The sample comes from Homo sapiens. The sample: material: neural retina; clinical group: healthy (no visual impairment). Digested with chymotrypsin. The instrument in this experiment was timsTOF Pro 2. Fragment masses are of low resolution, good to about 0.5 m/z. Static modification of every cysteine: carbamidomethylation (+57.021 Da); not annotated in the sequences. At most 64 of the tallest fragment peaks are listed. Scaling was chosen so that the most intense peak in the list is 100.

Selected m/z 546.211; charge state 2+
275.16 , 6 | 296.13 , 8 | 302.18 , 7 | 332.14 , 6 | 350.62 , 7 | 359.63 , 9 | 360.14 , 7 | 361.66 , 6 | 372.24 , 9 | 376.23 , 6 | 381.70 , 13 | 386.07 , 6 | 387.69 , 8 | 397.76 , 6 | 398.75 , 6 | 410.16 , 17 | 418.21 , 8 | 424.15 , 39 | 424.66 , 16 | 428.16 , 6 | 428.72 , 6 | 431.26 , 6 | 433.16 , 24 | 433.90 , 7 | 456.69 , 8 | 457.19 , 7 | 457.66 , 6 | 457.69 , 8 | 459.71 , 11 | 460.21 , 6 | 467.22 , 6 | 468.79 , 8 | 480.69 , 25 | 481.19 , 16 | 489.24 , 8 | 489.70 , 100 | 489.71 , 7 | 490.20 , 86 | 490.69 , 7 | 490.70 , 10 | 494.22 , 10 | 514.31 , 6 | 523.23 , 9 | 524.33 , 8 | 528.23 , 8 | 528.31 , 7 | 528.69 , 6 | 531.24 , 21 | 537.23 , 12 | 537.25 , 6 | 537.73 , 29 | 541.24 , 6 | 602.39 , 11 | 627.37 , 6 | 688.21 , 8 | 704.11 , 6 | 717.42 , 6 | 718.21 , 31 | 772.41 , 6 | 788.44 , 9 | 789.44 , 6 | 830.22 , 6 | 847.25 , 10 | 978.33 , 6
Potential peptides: {"EMNDAAMFY": 0.60}
Explained peaks: y3 (460.21) | y4 (531.24) | y5 (602.39) | y6 (717.42) | b4 (490.20) | parent-H2O^2 (537.23)